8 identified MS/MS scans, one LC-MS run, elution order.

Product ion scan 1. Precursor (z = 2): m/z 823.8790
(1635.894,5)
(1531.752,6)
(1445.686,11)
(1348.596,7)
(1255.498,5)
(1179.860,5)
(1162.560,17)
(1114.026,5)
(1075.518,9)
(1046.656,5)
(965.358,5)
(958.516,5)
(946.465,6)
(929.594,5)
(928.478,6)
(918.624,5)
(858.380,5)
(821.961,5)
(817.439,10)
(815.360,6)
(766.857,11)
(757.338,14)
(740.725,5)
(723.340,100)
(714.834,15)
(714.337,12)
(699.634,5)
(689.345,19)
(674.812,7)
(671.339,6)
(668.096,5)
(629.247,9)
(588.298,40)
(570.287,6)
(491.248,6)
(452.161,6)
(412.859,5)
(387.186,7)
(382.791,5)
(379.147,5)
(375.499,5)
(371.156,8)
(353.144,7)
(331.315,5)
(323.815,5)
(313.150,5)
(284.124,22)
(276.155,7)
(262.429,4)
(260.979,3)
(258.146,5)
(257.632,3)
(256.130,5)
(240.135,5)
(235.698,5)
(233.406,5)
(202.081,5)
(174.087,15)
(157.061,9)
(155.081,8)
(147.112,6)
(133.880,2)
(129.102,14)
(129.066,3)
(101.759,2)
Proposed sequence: NSPGESEEKTPSQEK
Confidence: 99%
Explained intensity: 66%
Ion assignments: 147.112 -> y1 | 276.155 -> y2 | 491.248 -> y4 | 588.298 -> y5 | 689.345 -> y6 | 817.439 -> y7 | 1075.518 -> y9 | 1162.560 -> y10 | 674.812 -> y12++ | 1445.686 -> y13 | 723.340 -> y13++ | 766.857 -> y14++ | 202.081 -> b2 | 129.102 -> y1-H2O | 258.146 -> y2-H2O | 387.186 -> y3-NH3 | 570.287 -> y5-H2O | 671.339 -> y6-H2O | 928.478 -> y8-H2O | 714.337 -> y13-H2O++ | 714.834 -> y13-NH3++ | 174.087 -> a2 | 815.360 -> p-NH3++ | 155.081 -> internal PG | 284.124 -> internal PGE | 313.150 -> internal PSQ | 371.156 -> internal SPGE

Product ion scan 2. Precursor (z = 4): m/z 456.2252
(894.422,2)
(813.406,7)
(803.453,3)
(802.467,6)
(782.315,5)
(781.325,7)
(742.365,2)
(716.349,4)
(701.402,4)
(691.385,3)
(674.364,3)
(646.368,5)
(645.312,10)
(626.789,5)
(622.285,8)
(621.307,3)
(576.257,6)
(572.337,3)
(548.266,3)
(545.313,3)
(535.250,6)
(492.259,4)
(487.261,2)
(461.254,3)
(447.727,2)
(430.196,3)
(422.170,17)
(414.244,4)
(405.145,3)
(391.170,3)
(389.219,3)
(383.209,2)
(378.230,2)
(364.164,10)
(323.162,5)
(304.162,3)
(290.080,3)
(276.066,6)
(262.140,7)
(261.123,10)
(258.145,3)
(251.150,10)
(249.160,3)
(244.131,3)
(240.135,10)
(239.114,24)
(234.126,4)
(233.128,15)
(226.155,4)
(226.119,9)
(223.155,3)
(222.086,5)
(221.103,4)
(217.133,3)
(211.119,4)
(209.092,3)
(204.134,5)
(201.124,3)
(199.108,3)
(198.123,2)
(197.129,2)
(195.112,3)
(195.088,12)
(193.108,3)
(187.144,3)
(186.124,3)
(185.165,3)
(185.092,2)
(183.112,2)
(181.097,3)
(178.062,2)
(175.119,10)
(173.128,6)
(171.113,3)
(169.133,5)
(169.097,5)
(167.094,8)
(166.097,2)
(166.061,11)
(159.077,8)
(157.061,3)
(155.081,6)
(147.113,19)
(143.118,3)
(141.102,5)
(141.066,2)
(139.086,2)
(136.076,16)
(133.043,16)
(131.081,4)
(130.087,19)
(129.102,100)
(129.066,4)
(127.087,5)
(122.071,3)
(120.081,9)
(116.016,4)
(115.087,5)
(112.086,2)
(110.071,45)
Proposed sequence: THTGVRPYKC(+57.02)SLC(+57.02)DK
Confidence: 99%
Explained intensity: 47%
Ion assignments: 147.113 -> y1 | 262.140 -> y2 | 422.170 -> y3 | 535.250 -> y4 | 622.285 -> y5 | 782.315 -> y6 | 239.114 -> b2 | 129.102 -> y1-H2O | 130.087 -> y1-NH3 | 244.131 -> y2-H2O | 405.145 -> y3-NH3 | 221.103 -> b2-H2O | 447.727 -> b8-H2O++ | 211.119 -> a2 | 240.135 -> internal TGV-H2O | 258.145 -> internal TGV | 389.219 -> internal PYK | 414.244 -> internal TGVR | 110.071 -> imm(H) | 112.086 -> imm(R-NH3) | 133.043 -> imm(C(cam)) | 136.076 -> imm(Y)

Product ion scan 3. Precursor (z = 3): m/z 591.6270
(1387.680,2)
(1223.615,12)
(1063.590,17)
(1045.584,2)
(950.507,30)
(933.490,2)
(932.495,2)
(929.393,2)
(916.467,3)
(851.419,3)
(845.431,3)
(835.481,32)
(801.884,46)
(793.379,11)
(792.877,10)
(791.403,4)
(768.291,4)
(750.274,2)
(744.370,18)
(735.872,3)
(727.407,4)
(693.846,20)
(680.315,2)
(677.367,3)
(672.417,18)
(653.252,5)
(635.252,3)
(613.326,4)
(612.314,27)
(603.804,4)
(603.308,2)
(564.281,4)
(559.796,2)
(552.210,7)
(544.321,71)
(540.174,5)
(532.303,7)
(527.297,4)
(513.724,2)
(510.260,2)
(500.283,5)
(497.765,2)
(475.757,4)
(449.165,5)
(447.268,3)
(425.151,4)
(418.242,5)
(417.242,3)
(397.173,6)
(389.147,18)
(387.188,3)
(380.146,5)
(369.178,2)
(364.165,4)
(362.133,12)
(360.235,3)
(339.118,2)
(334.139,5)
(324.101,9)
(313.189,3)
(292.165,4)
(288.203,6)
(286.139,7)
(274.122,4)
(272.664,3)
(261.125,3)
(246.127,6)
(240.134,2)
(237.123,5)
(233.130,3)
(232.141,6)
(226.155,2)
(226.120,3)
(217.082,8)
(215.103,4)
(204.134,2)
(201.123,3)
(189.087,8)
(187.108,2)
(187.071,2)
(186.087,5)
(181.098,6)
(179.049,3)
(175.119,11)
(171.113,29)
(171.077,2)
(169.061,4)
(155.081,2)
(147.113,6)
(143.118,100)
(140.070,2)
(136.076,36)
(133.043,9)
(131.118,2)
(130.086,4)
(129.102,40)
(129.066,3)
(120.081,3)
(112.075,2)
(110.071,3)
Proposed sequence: AVDTYC(+57.02)LDYKPSKGR
Confidence: 99%
Explained intensity: 76%
Ion assignments: 175.119 -> y1 | 232.141 -> y2 | 360.235 -> y3 | 447.268 -> y4 | 544.321 -> y5 | 272.664 -> y5++ | 672.417 -> y6 | 835.481 -> y7 | 418.242 -> y7++ | 950.507 -> y8 | 475.757 -> y8++ | 1063.590 -> y9 | 532.303 -> y9++ | 1223.615 -> y10 | 612.314 -> y10++ | 693.846 -> y11++ | 744.370 -> y12++ | 801.884 -> y13++ | 851.419 -> y14++ | 171.113 -> b2 | 286.139 -> b3 | 387.188 -> b4 | 527.297 -> y5-NH3 | 932.495 -> y8-H2O | 1045.584 -> y9-H2O | 603.308 -> y10-H2O++ | 603.804 -> y10-NH3++ | 792.877 -> y13-H2O++ | 369.178 -> b4-H2O | 143.118 -> a2 | 187.108 -> internal VD-CO | 189.087 -> internal DT-CO | 215.103 -> internal VD | 217.082 -> internal DT | 226.155 -> internal KP | 246.127 -> internal C(+57.02)L-CO | 274.122 -> internal C(+57.02)L | 292.165 -> internal YK | 313.189 -> internal KPS | 324.101 -> internal YC(+57.02) | 362.133 -> internal DTY-H2O | 380.146 -> internal DTY | 389.147 -> internal C(+57.02)LD | 425.151 -> internal TYC(+57.02) | 540.174 -> internal DTYC(+57.02) | 552.210 -> internal YC(+57.02)LD | 133.043 -> imm(C(cam)) | 136.076 -> imm(Y) | 793.379 -> y13-H2O++ isotope | 933.490 -> y8-H2O isotope

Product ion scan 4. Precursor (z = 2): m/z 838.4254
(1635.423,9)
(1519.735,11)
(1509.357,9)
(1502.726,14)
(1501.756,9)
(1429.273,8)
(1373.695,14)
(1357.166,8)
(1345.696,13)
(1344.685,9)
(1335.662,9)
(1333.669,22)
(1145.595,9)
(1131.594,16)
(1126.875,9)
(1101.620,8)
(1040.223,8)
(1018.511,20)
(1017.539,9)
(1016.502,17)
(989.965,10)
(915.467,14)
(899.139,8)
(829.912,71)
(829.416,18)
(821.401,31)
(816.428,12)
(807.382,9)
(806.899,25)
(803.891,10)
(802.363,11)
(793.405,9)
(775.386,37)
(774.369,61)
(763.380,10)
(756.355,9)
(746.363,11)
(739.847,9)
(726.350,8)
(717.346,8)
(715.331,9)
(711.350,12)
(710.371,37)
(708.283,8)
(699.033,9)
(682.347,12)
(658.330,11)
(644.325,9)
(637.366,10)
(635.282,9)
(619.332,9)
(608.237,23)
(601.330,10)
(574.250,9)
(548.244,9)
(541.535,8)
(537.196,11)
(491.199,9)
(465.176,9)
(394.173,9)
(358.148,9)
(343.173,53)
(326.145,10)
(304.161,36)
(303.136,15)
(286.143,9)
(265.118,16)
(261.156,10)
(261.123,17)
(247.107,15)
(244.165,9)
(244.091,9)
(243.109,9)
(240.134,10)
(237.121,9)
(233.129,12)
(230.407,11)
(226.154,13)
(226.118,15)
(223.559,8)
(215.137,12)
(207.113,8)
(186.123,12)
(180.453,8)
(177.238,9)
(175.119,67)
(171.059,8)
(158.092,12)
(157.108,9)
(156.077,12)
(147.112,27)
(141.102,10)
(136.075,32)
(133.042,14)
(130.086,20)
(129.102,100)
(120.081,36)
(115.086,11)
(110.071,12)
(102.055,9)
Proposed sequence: RADMAIGSLTINEER
Confidence: 99%
Explained intensity: 24%
Ion assignments: 175.119 -> y1 | 304.161 -> y2 | 1018.511 -> y9 | 1131.594 -> y10 | 1333.669 -> y12 | 1519.735 -> y14 | 343.173 -> b3 | 658.330 -> b6 | 915.467 -> b9 | 157.108 -> y1-H2O | 158.092 -> y1-NH3 | 326.145 -> b3-NH3 | 829.416 -> p-H2O++ | 829.912 -> p-NH3++ | 102.055 -> imm(E)

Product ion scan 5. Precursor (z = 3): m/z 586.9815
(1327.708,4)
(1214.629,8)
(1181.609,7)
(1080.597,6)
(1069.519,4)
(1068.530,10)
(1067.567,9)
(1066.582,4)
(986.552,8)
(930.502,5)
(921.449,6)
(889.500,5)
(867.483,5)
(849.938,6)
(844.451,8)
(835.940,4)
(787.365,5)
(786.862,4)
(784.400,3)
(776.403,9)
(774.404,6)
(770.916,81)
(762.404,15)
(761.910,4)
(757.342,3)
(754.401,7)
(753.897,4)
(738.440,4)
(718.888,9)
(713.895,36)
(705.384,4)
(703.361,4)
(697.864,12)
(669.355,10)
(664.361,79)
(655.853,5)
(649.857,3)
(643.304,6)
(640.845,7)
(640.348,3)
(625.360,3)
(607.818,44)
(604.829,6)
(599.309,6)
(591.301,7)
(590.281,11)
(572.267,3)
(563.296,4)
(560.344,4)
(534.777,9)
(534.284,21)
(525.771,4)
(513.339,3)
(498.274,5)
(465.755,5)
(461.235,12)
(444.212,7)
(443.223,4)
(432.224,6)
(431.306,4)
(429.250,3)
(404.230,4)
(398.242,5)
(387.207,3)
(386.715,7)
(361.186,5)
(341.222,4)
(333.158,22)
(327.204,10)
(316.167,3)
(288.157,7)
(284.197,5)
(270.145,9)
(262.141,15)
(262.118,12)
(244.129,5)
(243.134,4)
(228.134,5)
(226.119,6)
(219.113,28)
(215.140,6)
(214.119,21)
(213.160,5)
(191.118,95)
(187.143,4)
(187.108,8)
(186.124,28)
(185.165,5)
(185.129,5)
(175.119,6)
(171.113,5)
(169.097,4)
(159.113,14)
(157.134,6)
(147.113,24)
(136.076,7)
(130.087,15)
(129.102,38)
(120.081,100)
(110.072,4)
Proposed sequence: AFNVLFHRAIEQADK
Confidence: 99%
Explained intensity: 75%
Ion assignments: 147.113 -> y1 | 262.141 -> y2 | 461.235 -> y4 | 590.281 -> y5 | 703.361 -> y6 | 774.404 -> y7 | 930.502 -> y8 | 465.755 -> y8++ | 1067.567 -> y9 | 534.284 -> y9++ | 1214.629 -> y10 | 607.818 -> y10++ | 1327.708 -> y11 | 664.361 -> y11++ | 770.916 -> y13++ | 844.451 -> y14++ | 219.113 -> b2 | 333.158 -> b3 | 432.224 -> b4 | 649.857 -> b11++ | 713.895 -> b12++ | 129.102 -> y1-H2O | 130.087 -> y1-NH3 | 244.129 -> y2-H2O | 443.223 -> y4-H2O | 444.212 -> y4-NH3 | 572.267 -> y5-H2O | 525.771 -> y9-NH3++ | 599.309 -> y10-NH3++ | 655.853 -> y11-NH3++ | 705.384 -> y12-NH3++ | 761.910 -> y13-H2O++ | 762.404 -> y13-NH3++ | 835.940 -> y14-NH3++ | 640.845 -> b11-H2O++ | 191.118 -> a2 | 404.230 -> a4 | 157.134 -> internal AI-CO | 185.129 -> internal AI | 185.165 -> internal VL-CO | 186.124 -> internal NV-CO | 213.160 -> internal VL | 214.119 -> internal NV | 215.140 -> internal IE-CO | 243.134 -> internal IE | 262.118 -> internal FN | 327.204 -> internal NVL | 361.186 -> internal FNV | 110.072 -> imm(H) | 120.081 -> imm(F)

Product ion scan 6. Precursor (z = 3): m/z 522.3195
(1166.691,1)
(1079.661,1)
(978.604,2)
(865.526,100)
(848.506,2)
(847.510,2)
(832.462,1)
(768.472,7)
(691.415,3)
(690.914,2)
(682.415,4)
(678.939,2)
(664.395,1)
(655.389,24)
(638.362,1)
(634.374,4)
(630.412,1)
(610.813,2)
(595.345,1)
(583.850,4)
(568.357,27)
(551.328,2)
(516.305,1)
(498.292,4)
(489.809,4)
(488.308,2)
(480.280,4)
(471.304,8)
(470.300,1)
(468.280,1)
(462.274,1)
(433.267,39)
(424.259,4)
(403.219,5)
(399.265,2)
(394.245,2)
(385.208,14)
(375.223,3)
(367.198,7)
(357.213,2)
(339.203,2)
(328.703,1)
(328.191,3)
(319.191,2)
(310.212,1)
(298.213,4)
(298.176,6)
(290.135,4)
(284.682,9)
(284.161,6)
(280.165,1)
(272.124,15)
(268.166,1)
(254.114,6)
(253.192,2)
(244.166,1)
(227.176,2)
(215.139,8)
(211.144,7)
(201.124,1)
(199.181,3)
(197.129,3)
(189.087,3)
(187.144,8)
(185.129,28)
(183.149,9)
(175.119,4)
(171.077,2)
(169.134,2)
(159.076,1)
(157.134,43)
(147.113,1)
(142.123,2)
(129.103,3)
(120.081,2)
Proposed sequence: ALLTSTIPLSPPAKR
Confidence: 99%
Explained intensity: 83%
Ion assignments: 175.119 -> y1 | 471.304 -> y4 | 568.357 -> y5 | 284.682 -> y5++ | 655.389 -> y6 | 768.472 -> y7 | 865.526 -> y8 | 433.267 -> y8++ | 978.604 -> y9 | 489.809 -> y9++ | 1079.661 -> y10 | 1166.691 -> y11 | 583.850 -> y11++ | 634.374 -> y12++ | 690.914 -> y13++ | 185.129 -> b2 | 298.213 -> b3 | 399.265 -> b4 | 551.328 -> y5-NH3 | 638.362 -> y6-NH3 | 319.191 -> y6-H2O++ | 847.510 -> y8-H2O | 848.506 -> y8-NH3 | 424.259 -> y8-H2O++ | 468.280 -> b5-H2O | 682.415 -> b7-H2O | 157.134 -> a2 | 171.077 -> internal TS-H2O | 183.149 -> internal IP-CO | 187.144 -> internal LT-CO | 189.087 -> internal TS | 197.129 -> internal LT-H2O | 199.181 -> internal LL-CO | 201.124 -> internal LS | 211.144 -> internal IP | 215.139 -> internal LT | 227.176 -> internal LL | 272.124 -> internal TST-H2O | 280.165 -> internal PLS-H2O | 290.135 -> internal TST | 298.176 -> internal PLS | 394.245 -> internal PPAK | 403.219 -> internal LTST

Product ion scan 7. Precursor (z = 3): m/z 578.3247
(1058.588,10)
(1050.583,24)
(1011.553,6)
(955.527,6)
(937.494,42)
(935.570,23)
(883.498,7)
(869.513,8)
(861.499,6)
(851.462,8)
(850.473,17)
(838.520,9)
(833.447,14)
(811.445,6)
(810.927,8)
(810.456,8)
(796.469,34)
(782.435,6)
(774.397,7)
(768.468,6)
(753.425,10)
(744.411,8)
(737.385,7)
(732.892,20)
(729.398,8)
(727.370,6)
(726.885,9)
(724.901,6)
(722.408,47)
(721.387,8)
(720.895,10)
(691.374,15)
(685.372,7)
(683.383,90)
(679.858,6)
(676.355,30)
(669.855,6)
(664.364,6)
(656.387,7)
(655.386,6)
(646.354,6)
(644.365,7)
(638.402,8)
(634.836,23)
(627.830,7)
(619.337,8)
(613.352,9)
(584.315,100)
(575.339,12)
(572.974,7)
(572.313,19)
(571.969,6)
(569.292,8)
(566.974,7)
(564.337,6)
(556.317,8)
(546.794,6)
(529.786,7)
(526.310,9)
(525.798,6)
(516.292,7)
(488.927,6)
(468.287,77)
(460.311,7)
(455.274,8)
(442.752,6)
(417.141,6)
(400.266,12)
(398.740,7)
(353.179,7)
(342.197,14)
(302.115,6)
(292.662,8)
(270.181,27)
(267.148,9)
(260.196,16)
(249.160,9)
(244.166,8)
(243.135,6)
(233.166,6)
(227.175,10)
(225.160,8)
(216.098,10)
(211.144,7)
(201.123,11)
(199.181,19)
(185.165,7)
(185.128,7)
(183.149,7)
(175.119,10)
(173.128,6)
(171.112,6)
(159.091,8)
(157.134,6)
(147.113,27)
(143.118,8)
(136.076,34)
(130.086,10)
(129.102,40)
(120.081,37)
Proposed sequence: RAINEVLSQFDTVIK
Confidence: 99%
Explained intensity: 50%
Ion assignments: 147.113 -> y1 | 260.196 -> y2 | 460.311 -> y4 | 575.339 -> y5 | 722.408 -> y6 | 850.473 -> y7 | 937.494 -> y8 | 1050.583 -> y9 | 525.798 -> y9++ | 753.425 -> y13++ | 455.274 -> b4 | 584.315 -> b5 | 292.662 -> b5++ | 683.383 -> b6 | 342.197 -> b6++ | 796.469 -> b7 | 398.740 -> b7++ | 883.498 -> b8 | 1011.553 -> b9 | 737.385 -> b13++ | 129.102 -> y1-H2O | 130.086 -> y1-NH3 | 833.447 -> y7-NH3 | 744.411 -> y13-H2O++ | 556.317 -> a5 | 655.386 -> a6 | 768.468 -> a7 | 572.313 -> p-H2O+++ | 157.134 -> internal AI-CO | 173.128 -> internal LS-CO | 185.128 -> internal AI | 201.123 -> internal LS | 216.098 -> internal SQ | 120.081 -> imm(F)

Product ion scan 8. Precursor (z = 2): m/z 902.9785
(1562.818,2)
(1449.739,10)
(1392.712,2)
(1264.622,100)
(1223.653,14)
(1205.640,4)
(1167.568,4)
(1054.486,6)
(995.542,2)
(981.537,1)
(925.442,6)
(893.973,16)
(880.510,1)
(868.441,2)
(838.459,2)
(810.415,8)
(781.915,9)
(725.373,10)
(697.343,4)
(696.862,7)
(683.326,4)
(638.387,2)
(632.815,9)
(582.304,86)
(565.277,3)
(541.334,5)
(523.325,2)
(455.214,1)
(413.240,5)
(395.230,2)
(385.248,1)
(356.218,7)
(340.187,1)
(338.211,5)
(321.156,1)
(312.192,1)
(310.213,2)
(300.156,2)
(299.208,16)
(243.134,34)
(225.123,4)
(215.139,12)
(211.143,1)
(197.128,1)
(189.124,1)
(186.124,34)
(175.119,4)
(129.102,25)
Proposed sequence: ELIGKPLEDLDPFYR
Confidence: 99%
Explained intensity: 92%
Ion assignments: 175.119 -> y1 | 582.304 -> y4 | 810.415 -> y6 | 925.442 -> y7 | 1054.486 -> y8 | 1167.568 -> y9 | 1264.622 -> y10 | 632.815 -> y10++ | 1392.712 -> y11 | 696.862 -> y11++ | 1449.739 -> y12 | 725.373 -> y12++ | 1562.818 -> y13 | 781.915 -> y13++ | 838.459 -> y14++ | 243.134 -> b2 | 356.218 -> b3 | 413.240 -> b4 | 541.334 -> b5 | 638.387 -> b6 | 880.510 -> b8 | 995.542 -> b9 | 1223.653 -> b11 | 321.156 -> y2-NH3 | 565.277 -> y4-NH3 | 225.123 -> b2-H2O | 338.211 -> b3-H2O | 395.230 -> b4-H2O | 523.325 -> b5-H2O | 1205.640 -> b11-H2O | 215.139 -> a2 | 385.248 -> a4 | 893.973 -> p-H2O++ | 186.124 -> internal GK | 211.143 -> internal PL | 299.208 -> internal IGK | 340.187 -> internal PLE | 455.214 -> internal PLED | 683.326 -> internal PLEDLD

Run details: Recorded for this sample: run type: standard. The spectra were recorded with HCD fragmentation. These are synthetic peptides, not a digest.